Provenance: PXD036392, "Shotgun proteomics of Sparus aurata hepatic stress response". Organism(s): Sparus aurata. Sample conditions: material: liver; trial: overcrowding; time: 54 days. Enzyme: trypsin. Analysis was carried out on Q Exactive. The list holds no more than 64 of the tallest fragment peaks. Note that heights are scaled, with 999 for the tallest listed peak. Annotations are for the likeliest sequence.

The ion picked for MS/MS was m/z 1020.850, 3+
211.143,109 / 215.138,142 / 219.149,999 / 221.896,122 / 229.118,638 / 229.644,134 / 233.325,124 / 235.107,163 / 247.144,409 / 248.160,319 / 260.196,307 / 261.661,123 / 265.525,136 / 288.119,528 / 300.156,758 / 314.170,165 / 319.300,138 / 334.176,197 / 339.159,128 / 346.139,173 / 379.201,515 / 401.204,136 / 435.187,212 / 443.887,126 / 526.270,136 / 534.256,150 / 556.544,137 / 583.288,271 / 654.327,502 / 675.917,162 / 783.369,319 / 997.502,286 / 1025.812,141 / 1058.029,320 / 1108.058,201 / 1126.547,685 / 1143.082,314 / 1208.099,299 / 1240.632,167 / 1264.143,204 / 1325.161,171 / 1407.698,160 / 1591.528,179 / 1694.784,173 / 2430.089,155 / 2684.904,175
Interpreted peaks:
a2: 219.149
b2: 247.144
y2: 260.196
internal-SEA: 288.119
internal-EAV: 300.156
internal-EAL: 314.170
b3: 334.176
internal-SEAL: 401.204
internal-FSEA: 435.187
b5: 534.256
y19^2: 1058.029
y21^2: 1143.082
y23^2: 1264.143
y26^2: 1407.698
Suggested sequence: VFSEALEAVCIETIEAGFM(+15.99)TKDLAICIK (about even)
Neutral mass: 3059.528 Da